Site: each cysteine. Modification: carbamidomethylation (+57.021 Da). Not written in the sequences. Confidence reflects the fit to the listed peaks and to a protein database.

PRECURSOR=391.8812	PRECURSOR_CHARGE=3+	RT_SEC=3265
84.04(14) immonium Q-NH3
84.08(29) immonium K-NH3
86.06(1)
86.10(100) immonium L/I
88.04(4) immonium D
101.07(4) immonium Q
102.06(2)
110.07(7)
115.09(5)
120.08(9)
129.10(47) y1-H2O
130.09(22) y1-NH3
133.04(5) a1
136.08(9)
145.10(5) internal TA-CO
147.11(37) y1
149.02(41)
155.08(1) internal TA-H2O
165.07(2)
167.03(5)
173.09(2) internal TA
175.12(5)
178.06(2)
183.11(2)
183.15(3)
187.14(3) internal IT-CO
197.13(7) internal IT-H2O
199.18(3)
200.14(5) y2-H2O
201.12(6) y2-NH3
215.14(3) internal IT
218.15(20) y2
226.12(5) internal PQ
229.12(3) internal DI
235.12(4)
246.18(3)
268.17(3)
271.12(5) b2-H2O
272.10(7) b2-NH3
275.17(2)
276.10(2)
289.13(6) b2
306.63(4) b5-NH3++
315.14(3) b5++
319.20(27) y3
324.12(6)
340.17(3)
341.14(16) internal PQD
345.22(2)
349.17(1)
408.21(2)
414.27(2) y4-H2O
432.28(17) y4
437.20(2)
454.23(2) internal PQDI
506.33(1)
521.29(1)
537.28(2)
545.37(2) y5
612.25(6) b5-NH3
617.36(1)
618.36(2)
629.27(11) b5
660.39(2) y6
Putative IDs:
  CKPQDIITAK: secure
Molecular formula: C50H88N14O16S | Calculated mass: 1172.6223 Da | Error: -0.5 ppm | Intensity explained: 76% | Cleavages seen: 7 of 9 | Precursor neutral mass: 1172.622 Da | Order not fixed by the main ion series: C1-K2, P3-Q4

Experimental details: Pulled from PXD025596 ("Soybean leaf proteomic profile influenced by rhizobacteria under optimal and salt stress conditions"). Material from Glycine max was analysed. The sample was digested using trypsin. The data come from Q Exactive HF.